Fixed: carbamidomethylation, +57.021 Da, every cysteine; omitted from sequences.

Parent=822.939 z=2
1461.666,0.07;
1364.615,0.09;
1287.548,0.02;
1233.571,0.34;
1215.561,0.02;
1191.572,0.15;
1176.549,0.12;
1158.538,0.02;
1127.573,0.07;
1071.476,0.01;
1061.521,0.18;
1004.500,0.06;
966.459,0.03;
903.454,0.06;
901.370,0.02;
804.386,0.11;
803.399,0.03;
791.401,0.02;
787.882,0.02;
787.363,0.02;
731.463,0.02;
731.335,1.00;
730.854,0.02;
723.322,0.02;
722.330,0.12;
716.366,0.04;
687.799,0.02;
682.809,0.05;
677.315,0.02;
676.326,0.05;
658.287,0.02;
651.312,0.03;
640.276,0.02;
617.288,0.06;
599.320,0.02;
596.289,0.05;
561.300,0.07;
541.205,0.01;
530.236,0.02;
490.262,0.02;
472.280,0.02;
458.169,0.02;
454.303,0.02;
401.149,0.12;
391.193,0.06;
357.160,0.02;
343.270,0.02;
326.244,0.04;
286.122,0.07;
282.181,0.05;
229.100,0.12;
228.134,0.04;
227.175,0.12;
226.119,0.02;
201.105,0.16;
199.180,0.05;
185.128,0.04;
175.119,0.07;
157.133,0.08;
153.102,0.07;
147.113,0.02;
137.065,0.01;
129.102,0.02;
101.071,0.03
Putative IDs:
1. LLVQPQYSPM(ox)PVEK | 90%
Modified residues: oxidation on M10
Molecular formula: C75H121N17O22S
Calculated monoisotopic mass: 1643.8593 Da
Backbone bonds with an ion: 8 of 13
Protein match: ATP synthase subunit alpha (atpA, A0A6N2U709)
Protein's organism: Bacteroides intestinalis
Precursor neutral mass: 1643.863 Da
Stretches of unproven order: P5-Q6, P9-M10, P11-E13
Annotation: Q immonium (101.07), y1-H2O (129.10), y1 (147.11), a2 (199.18), b2 (227.18), b3 (326.24), b4 (454.30), y4 (472.28), y10^2 (596.29), y11-H2O^2 (651.31), y6 (716.37), y7 (803.40), y8 (966.46), y10-CH4SO (1127.57), y10 (1191.57)

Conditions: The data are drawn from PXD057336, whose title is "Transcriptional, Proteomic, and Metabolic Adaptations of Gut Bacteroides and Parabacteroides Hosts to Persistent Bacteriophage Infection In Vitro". The proteins were cleaved with trypsin. The fragmentation method was HCD, and the measurements were made on Orbitrap Exploris 480.